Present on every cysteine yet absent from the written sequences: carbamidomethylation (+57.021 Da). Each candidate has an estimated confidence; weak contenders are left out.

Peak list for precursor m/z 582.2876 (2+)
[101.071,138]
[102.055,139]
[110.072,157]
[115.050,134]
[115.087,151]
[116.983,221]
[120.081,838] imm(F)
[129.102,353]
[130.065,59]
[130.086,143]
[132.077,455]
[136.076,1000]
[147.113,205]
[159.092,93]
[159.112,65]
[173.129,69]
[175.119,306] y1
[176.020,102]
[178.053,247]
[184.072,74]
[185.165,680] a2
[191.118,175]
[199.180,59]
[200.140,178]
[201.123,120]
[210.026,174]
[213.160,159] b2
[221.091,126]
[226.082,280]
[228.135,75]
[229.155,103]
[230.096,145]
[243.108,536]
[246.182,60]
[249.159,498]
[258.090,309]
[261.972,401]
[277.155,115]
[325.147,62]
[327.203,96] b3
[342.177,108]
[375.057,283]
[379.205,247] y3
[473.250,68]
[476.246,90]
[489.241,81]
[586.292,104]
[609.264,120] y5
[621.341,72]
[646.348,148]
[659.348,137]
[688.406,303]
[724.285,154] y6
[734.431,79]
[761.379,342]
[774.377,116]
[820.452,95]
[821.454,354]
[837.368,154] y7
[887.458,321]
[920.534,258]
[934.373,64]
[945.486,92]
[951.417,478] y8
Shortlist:
1) VINLDDDFGR (99%)
Mods: none
Monoisotopic mass: 1162.5619 Da
Error: -1.0 ppm
Matched intensity: 24%
Residues the ladder does not order: V1-I2, F8-G9

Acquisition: The peptides result from digestion with trypsin. Acquisition was done on Orbitrap Fusion. Note that fragments of known charge are reported as if singly charged.